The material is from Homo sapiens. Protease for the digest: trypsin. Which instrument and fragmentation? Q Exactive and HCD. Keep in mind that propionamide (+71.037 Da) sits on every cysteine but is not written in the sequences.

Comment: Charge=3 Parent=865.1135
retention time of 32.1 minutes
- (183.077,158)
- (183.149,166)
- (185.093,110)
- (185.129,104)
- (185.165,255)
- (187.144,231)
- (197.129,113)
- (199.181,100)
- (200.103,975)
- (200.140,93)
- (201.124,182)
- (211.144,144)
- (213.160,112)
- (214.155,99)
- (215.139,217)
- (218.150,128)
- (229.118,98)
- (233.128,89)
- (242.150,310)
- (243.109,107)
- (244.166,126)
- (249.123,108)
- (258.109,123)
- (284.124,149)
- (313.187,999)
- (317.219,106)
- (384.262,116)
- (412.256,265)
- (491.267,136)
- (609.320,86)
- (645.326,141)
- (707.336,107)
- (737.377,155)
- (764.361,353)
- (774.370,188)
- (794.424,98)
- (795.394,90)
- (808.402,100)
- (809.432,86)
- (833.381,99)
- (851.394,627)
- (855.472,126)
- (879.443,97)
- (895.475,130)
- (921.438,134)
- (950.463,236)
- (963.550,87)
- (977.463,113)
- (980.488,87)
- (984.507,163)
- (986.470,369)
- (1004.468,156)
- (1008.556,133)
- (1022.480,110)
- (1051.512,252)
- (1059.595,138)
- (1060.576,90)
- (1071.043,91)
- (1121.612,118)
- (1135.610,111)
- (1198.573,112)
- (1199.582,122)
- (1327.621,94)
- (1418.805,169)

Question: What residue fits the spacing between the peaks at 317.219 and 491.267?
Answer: The residue mass of cysteine (C) with propionamide is 174.046, which matches the gap of 174.048.

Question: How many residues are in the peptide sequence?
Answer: 24 residues in total.

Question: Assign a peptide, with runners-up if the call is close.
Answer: AQLVPLPPSTYVEFTVSGTDCVAK (very high)

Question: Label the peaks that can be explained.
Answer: 218.150 = y2, 317.219 = y3, 491.267 = y4, 707.336 = y6, 764.361 = y7, 851.394 = y8, 950.463 = y9, 1051.512 = y10, 1198.573 = y11, 1327.621 = y12, 986.470 = y18^2, 200.103 = b2, 313.187 = b3, 412.256 = b4, 200.140 = y2-H2O, 201.124 = y2-NH3, 833.381 = y8-H2O, 977.463 = y18-H2O^2, 183.077 = b2-NH3, 384.262 = a4, 183.149 = internal-PL-CO, 185.093 = internal-PS, 185.165 = internal-LV-CO, 197.129 = internal-VP, 211.144 = internal-PL, 213.160 = internal-LV, 214.155 = internal-QL-CO, 229.118 = internal-VE, 242.150 = internal-QL, 249.123 = internal-FT, 645.326 = internal-PPSTYV, 1199.582 = y11 13C

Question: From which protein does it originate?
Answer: Alpha-2-HS-glycoprotein (AHSG, P02765), residues 188 to 211.

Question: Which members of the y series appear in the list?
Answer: y2, y3, y4, y6, y7, y8, y9, y10, y11, y12 and y18.

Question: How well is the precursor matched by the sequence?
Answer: Theory gives m/z 865.1121; the error is then +1.6 ppm.